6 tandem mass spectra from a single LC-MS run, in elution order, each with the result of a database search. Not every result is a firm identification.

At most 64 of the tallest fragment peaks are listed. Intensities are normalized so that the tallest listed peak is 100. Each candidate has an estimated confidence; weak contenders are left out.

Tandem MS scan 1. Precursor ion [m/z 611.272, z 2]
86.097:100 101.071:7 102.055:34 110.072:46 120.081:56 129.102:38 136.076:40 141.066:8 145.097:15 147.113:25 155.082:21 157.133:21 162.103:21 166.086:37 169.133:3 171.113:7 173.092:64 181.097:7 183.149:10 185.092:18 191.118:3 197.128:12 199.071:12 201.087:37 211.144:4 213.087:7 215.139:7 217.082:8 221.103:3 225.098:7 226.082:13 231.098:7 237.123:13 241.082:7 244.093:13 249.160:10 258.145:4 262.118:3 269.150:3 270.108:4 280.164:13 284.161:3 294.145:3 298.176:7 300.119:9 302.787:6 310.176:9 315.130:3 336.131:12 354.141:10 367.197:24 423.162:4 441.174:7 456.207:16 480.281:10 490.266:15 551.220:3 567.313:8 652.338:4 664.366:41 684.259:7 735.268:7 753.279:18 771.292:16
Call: ESHSGADSLTAF - 0.99
Bond coverage: 7 of 11
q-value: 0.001
Precursor neutral mass: 1220.529 Da
Specificity: one end was not made by the enzyme
Peaks accounted for: 86.097: immonium L/I, 102.055: a1, 110.072: immonium H, 120.081: immonium F, 166.086: y1, 199.071: b2-18, 217.082: b2, 237.123: y2, 244.093: internal GAD, 336.131: b3-18, 354.141: b3, 423.162: b4-18, 441.174: b4, 551.220: b6-18, 684.259: b7, 753.279: b8-18, 771.292: b8

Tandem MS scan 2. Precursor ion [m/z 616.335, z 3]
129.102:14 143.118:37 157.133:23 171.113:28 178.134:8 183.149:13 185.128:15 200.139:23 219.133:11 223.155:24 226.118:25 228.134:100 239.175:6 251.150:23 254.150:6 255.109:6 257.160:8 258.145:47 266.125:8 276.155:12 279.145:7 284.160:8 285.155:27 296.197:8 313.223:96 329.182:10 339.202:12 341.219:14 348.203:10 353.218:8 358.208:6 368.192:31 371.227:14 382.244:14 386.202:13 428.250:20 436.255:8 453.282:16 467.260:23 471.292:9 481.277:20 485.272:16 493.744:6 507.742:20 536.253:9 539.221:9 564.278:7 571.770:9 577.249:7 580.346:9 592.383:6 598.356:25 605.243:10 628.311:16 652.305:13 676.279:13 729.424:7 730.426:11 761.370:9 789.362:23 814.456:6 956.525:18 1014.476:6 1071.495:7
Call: LASDHQHPQLQPIHIL - 0.85; other - 0.15
Bond coverage: 7 of 15
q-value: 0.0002
Precursor neutral mass: 1845.983 Da
Specificity: one end was not made by the enzyme
Peaks accounted for: 157.133: a2, 185.128: b2, 254.150: b3-18, 382.244: y3, 507.742: b9^2+, 564.278: b10^2+, 592.383: y5, 598.356: y10^2+, 628.311: b11^2+, 652.305: b6, 761.370: a7, 789.362: b7, 1014.476: b9

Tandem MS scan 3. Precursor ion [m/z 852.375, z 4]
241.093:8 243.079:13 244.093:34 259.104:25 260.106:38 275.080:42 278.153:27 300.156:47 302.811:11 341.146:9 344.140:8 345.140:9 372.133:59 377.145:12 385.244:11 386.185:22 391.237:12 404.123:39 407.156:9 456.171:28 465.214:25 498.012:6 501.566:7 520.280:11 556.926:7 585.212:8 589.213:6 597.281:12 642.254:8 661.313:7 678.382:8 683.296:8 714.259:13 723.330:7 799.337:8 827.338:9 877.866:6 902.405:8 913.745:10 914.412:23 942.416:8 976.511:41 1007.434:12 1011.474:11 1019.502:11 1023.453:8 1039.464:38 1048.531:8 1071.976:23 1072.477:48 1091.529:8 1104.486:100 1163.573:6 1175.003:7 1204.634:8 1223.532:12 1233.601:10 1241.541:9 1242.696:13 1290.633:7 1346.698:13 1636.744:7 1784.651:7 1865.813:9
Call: VC[Carbamidomethyl]NEYPNC[Carbamidomethyl]PKPPGTC[Carbamidomethyl]EFLHPNEDEELMK isolated at M+2 - 0.90
Bond coverage: 10 of 27
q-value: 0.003
Precursor neutral mass: 3405.471 Da (M+2 peak)
Peaks accounted for: 260.106: b2, 278.153: y2, 341.146: internal PNE, 372.133: internal PNC[Carbamidomethyl], 386.185: internal C[Carbamidomethyl]PK, 391.237: y3, 404.123: internal C[Carbamidomethyl]NE, 407.156: internal NEY, 456.171: internal PNED, 520.280: y4, 585.212: internal PNEDE, 597.281: internal PNC[Carbamidomethyl]PK, 642.254: internal PPGTC[Carbamidomethyl]E, 714.259: internal PNEDEE, 799.337: b14-17^2+, 913.745: y23^3+, 1007.434: y8, 1023.453: y17^2+, 1071.976: y18^2+, 1072.477: y18^2+ 13C, 1104.486: y9, 1223.532: y10-18, 1241.541: y10

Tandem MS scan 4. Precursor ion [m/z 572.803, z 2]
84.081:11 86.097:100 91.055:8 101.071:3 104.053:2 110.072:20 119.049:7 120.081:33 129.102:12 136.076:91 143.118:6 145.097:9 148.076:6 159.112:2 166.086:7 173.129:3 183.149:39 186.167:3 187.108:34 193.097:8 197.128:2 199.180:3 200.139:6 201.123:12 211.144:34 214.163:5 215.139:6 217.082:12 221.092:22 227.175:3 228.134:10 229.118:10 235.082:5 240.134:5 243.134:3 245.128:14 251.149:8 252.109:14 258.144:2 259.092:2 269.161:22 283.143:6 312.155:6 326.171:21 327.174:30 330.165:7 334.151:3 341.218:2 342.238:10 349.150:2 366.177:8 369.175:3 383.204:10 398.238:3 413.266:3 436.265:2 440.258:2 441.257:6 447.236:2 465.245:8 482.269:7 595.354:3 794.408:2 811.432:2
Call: YGLSEIVNHL - 0.90
Bond coverage: 6 of 9
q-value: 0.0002
Precursor neutral mass: 1143.591 Da
Specificity: one end was not made by the enzyme
Peaks accounted for: 86.097: immonium L/I, 110.072: immonium H, 136.076: immonium Y, 173.129: internal LS-28, 193.097: a2, 201.123: internal LS, 215.139: internal EI-28, 217.082: internal SE, 221.092: b2, 240.134: internal GLS-18, 243.134: internal EI, 251.149: y2-18, 252.109: internal NH, 258.144: internal GLS, 269.161: y2, 312.155: internal LSE-18, 330.165: internal LSE, 366.177: y3-17, 383.204: y3, 465.245: y4-17, 482.269: y4, 595.354: y5, 794.408: y7-17, 811.432: y7

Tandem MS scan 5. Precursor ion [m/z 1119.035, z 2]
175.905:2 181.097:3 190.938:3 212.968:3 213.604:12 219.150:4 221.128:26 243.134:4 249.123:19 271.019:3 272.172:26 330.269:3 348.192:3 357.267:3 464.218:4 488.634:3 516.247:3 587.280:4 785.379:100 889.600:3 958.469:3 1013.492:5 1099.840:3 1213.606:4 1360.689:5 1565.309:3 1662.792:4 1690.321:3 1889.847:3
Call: TFVDLGDEFTVLDPTGEEPR - 0.90
Bond coverage: 7 of 19
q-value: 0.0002
Precursor neutral mass: 2236.055 Da
Specificity: one end was not made by the enzyme
Peaks accounted for: 221.128: a2, 249.123: b2, 272.172: y2, 348.192: b3, 587.280: y5, 785.379: y7, 1013.492: y9, 1213.606: y11

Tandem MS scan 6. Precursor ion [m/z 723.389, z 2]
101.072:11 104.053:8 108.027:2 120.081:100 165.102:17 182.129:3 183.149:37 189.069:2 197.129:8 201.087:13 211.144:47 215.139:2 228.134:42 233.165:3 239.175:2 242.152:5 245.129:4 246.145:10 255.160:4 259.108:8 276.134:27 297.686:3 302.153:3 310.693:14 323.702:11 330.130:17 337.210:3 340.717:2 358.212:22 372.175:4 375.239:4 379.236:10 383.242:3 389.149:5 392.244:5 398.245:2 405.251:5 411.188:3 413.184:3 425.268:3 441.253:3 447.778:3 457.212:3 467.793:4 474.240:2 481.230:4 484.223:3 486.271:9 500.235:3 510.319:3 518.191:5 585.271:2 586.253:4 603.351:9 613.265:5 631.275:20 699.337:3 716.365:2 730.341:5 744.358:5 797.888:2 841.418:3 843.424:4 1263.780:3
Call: IGMAEEIVPLFQV - 0.75; other - 0.25
Precursor neutral mass: 1444.763 Da
Peaks accounted for: 101.072: immonium Q, 104.053: immonium M, 120.081: immonium F, 228.134: y2-18, 246.145: y2, 302.153: b3, 330.130: internal AEE, 358.212: internal PLF, 372.175: internal EEI, 389.149: internal GMAE, 484.223: b5-18, 486.271: internal PLFQ, 603.351: y5, 613.265: b6-18, 631.275: b6, 716.365: a7, 744.358: b7, 843.424: b8

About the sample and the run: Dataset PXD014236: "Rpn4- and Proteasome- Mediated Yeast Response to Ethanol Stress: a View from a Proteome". The sample analysed here came from Saccharomyces cerevisiae. Baker's yeast strains (wild type, RPN4 deletion, and reduced-proteasome PRE1 promoter mutant) were exposed briefly to ethanol. The proteomes were compared to see how the ubiquitin-proteasome system and Rpn4 shape the ethanol stress response. Conditions of this sample: medium: YPD. Digest: trypsin. Recorded on Q Exactive HF.